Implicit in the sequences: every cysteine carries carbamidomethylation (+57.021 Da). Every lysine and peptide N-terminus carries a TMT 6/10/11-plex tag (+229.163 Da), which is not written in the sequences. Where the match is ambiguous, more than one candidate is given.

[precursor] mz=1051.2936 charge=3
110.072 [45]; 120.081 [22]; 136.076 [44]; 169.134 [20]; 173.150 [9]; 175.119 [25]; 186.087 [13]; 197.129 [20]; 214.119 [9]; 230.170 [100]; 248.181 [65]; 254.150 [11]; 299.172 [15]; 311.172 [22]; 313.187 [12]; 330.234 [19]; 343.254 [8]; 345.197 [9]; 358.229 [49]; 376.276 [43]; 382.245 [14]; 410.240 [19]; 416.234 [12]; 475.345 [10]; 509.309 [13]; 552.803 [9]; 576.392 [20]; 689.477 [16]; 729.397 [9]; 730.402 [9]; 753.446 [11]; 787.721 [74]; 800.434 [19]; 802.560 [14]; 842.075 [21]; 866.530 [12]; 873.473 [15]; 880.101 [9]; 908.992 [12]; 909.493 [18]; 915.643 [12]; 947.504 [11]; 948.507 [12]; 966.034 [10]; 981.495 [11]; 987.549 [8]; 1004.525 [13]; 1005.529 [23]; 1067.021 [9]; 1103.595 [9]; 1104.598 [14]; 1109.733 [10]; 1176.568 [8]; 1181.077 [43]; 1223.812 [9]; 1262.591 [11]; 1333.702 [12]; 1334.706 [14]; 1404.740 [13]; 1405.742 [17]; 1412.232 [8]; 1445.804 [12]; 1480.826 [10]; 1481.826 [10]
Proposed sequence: QPIANLLEATAEHQALLGHLLLTVK (confidence 0.99)
Modified residues: only the fixed ones
Molecular formula: C138[13C]8H245N35[15N]2O39
Calculated monoisotopic mass: 3150.8534 Da
Precursor mass error: +1.8 ppm
Intensity explained: 40%
Observed mass: 3150.859 Da
Residues the ladder does not order: P2-N5, L7-E12, H13-Q14, G18-H19
Labelled peaks:
110.072 [45] = immonium H; 120.081 [22] = n/a; 136.076 [44] = n/a; 169.134 [20] = n/a; 173.150 [9] = n/a; 175.119 [25] = n/a; 186.087 [13] = n/a; 197.129 [20] = n/a; 214.119 [9] = n/a; 230.170 [100] = cleaved tag; 248.181 [65] = n/a; 254.150 [11] = n/a; 299.172 [15] = internal IAN; 311.172 [22] = n/a; 313.187 [12] = internal QAL; 330.234 [19] = a1; 343.254 [8] = n/a; 345.197 [9] = n/a; 358.229 [49] = b1; 376.276 [43] = y1; 382.245 [14] = n/a; 410.240 [19] = n/a; 416.234 [12] = n/a; 475.345 [10] = y2; 509.309 [13] = internal PIANL; 552.803 [9] = n/a; 576.392 [20] = y3; 689.477 [16] = y4; 729.397 [9] = n/a; 730.402 [9] = n/a; 753.446 [11] = b5; 787.721 [74] = n/a; 800.434 [19] = b13-H2O++; 802.560 [14] = y5; 842.075 [21] = n/a; 866.530 [12] = b6; 873.473 [15] = b14++; 880.101 [9] = n/a; 908.992 [12] = b15++; 909.493 [18] = b15++ M+1; 915.643 [12] = y6; 947.504 [11] = n/a; 948.507 [12] = n/a; 966.034 [10] = n/a; 981.495 [11] = n/a; 987.549 [8] = n/a; 1004.525 [13] = n/a; 1005.529 [23] = n/a; 1067.021 [9] = n/a; 1103.595 [9] = n/a; 1104.598 [14] = n/a; 1109.733 [10] = y8; 1176.568 [8] = n/a; 1181.077 [43] = n/a; 1223.812 [9] = n/a; 1262.591 [11] = n/a; 1333.702 [12] = n/a; 1334.706 [14] = n/a; 1404.740 [13] = n/a; 1405.742 [17] = n/a; 1412.232 [8] = n/a; 1445.804 [12] = n/a; 1480.826 [10] = b12; 1481.826 [10] = b12 M+1

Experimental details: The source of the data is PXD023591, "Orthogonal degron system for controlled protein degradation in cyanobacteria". Species: Synechococcus elongatus PCC 7942 = FACHB-805. Sample details: strain: PCC 7942; method: TMT labelling, nanoLC-MS/MS Q Exactive HF-X, HCD DDA; mixed conditions: uninduced, 2 h induced, 4 h induced degron system (3 replicates each). Digestion was done with trypsin.